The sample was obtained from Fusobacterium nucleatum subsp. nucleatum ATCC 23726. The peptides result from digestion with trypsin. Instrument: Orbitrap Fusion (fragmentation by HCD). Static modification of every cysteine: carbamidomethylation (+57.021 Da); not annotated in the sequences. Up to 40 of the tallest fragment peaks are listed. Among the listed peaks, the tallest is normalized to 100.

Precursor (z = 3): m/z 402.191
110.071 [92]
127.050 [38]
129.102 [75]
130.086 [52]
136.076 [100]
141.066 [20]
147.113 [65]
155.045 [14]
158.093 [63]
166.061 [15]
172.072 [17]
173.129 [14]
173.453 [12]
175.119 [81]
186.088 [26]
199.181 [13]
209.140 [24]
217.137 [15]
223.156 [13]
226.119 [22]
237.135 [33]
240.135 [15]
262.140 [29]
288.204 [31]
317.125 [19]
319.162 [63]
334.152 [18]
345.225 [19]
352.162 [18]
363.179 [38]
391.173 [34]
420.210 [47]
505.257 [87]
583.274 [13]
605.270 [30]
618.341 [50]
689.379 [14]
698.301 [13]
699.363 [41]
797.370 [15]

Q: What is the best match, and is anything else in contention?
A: GNVHVDYTGDK [very high]

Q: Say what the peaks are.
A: 147.11: y1 | 262.14: y2 | 319.16: y3 | 420.21: y4 | 583.27: y5 | 698.30: y6 | 797.37: y7 | 172.07: b2 | 129.10: y1-H2O | 130.09: y1-NH3 | 155.05: b2-NH3 | 391.17: b4-NH3 | 605.27: b6-NH3 | 209.14: internal VH-CO | 237.14: internal VH | 352.16: internal HVD | 110.07: imm. H | 136.08: imm. Y
Probable co-eluting peptide: NAICAVR (2+, m/z 402.21): 175.12: y1 | 186.09: b2 | 345.23: y3 | 505.26: y4 | 618.34: y5 | 689.38: y6